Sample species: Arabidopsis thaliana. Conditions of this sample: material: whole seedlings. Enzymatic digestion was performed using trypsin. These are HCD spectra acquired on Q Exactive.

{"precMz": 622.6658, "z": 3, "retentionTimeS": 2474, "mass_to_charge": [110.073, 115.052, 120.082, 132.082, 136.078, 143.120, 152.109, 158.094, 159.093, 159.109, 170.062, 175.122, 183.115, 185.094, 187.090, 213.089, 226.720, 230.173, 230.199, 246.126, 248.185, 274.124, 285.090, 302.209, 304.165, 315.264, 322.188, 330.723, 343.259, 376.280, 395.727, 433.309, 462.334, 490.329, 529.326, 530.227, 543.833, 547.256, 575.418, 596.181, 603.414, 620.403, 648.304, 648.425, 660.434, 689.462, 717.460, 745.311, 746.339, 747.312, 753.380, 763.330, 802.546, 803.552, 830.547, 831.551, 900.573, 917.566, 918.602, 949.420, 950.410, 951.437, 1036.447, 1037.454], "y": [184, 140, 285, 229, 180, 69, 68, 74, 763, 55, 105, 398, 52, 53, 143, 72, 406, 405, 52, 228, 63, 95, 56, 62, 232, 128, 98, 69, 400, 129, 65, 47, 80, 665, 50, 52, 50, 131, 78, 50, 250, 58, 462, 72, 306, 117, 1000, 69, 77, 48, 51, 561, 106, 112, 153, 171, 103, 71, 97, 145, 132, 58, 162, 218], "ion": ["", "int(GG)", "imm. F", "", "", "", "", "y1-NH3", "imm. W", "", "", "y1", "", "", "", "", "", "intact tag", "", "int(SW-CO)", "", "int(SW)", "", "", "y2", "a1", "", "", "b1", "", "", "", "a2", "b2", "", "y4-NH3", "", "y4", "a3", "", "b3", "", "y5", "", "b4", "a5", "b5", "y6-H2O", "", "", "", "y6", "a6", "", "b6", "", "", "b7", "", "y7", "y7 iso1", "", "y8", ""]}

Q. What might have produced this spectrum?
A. [TMT6plex]-LFIGGISWDTNEER
Probability: 0.99

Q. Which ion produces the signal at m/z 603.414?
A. Ion b3 is the peak at m/z 603.414: the first 3 residues (LFI), charge 1+.

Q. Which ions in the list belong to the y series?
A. y1, y2, y4, y5, y6, y7 and y8.

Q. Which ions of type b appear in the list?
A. b1, b2, b3, b4, b5, b6 and b7.